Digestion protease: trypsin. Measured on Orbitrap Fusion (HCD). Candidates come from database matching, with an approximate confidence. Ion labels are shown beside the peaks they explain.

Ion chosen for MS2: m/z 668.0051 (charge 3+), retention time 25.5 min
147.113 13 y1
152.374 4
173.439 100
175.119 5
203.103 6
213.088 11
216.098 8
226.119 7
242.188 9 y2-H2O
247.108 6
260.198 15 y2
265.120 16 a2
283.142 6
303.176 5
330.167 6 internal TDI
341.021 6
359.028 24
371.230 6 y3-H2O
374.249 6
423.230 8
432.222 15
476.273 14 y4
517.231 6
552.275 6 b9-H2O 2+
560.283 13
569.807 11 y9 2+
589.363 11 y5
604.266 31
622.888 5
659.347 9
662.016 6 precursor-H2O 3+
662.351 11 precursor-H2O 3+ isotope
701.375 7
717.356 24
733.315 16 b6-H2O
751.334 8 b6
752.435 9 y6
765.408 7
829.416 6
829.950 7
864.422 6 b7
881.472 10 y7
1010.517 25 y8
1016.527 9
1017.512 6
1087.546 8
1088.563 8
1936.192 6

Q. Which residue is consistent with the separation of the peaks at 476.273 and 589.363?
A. The interval measures 113.090 and matches leucine or isoleucine (L/I), residue mass 113.084.

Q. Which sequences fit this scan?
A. EYKNTDIKEEYLSEIK (0.99)

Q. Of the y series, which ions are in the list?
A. y1, y2, y4, y5, y6, y7, y8 and y9.

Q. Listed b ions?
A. b6 and b7.

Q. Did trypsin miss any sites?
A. 2 in total, after K3 and K8.